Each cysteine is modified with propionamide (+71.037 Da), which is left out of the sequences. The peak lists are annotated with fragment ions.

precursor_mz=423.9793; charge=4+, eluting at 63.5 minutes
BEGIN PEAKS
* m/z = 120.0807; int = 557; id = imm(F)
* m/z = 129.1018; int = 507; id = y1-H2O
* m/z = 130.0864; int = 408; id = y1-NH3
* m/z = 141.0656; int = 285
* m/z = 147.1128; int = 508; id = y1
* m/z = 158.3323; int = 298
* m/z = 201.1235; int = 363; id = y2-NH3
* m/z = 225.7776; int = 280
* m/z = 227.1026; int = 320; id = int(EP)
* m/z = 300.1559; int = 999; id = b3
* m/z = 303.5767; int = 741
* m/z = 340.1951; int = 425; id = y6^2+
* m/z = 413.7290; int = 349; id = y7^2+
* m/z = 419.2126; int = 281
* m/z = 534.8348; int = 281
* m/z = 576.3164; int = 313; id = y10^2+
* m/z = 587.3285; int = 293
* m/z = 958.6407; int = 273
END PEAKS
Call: ADLLEPEVFHLNPAK
Chance of being right: 90%
Not ruled out: n/a
Modified residues: none
Calculated monoisotopic mass: 1691.8883 Da
Cleavages seen: 5 of 14
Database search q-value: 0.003
Protein: Carnitine O-palmitoyltransferase 2, mitochondrial (CPT2, Q2KJB7)
Residues: 168-182

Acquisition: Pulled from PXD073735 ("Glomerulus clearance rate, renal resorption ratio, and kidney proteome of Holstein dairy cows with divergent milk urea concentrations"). Species: Bos taurus. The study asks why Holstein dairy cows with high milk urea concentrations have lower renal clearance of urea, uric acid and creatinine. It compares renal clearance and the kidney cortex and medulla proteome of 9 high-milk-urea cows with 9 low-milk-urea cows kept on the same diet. Digestion: trypsin. Data acquired on Q Exactive HF.